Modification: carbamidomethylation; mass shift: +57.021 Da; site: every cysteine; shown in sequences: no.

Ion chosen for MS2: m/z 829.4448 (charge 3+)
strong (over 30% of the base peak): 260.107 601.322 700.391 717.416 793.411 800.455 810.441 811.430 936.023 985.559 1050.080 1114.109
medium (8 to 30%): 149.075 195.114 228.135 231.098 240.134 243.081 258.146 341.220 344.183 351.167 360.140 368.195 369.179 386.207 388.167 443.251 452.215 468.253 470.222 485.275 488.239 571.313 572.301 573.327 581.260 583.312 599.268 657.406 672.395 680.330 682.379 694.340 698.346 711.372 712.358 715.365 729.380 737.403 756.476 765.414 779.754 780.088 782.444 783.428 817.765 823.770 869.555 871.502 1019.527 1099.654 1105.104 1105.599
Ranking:
  MQQEVETQRKETEIVQLQIR (high, 90%)
Chemical formula: C104H180N32O36S; Precursor error: +6.7 ppm; Share of listed intensity explained: 37%; Protein: Kinesin-like protein KIF16B (KIF16B, Q96L93); Location: 633-652; Species: Homo sapiens; Observed mass: 2485.313 Da
Ions assigned:
657.406	y5+
756.476	y6+
869.555	y7+
1099.654	y9+
871.502	y14++
936.023	y15++
985.559	y16++
1050.080	y17++
700.391	y17+++
1114.109	y18++
260.107	b2+
388.167	b3+
694.340	b11++
1105.104	y18-H2O++
1105.599	y18-NH3++
243.081	b2-NH3+
823.770	p-NH3+++
341.220	int(IVQ)
344.183	int(TEI)
360.140	int(ETE)
443.251	int(TEIV)
488.239	int(KETE)

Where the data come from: The origin of the sample is Homo sapiens. The proteins underwent trypsin digestion. The experiment used HCD for fragmentation.